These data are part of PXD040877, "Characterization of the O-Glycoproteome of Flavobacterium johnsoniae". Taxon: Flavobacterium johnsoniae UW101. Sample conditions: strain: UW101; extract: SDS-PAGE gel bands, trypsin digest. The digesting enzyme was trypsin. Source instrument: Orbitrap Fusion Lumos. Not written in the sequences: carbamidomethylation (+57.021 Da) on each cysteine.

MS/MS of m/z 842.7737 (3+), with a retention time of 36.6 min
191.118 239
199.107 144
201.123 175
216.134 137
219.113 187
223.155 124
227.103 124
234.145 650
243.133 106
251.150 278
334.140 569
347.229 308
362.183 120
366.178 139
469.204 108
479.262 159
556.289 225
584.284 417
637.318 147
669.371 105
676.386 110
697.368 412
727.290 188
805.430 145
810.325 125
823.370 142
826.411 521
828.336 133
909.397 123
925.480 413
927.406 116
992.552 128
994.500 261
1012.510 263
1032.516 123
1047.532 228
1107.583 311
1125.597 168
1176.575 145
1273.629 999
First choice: AFDIHLEVSLKPENQEETVISK
Reliability: almost certain
Competing matches: -
Molecular formula: C112H180N28O38
Theoretical neutral mass: 2525.3013 Da
Error: -0.8 ppm
Matched intensity: 89%
Taxon: Flavobacterium johnsoniae
Observed mass: 2525.299 Da
Peak identities:
1273.63	y11
234.15	y2
334.14	b3
826.41	b7
584.28	b5
925.48	b8
697.37	b6
1107.58	b10-H2O
347.23	y3
251.15	int(IH)
1012.51	b9
994.50	b9-H2O
191.12	a2
1047.53	y9
556.29	a5
727.29	int(PENQEE)
219.11	b2
201.12	int(SL)
1125.60	b10
479.26	int(DIHL)
637.32	y11²⁺
805.43	y7
1176.58	y10
199.11	int(PE-CO)
366.18	int(DIH)
216.13	y2-H2O
227.10	int(PE)
223.16	int(IH-CO)
676.39	y6
469.20	int(PENQ)
243.13	int(LE)
669.37	a6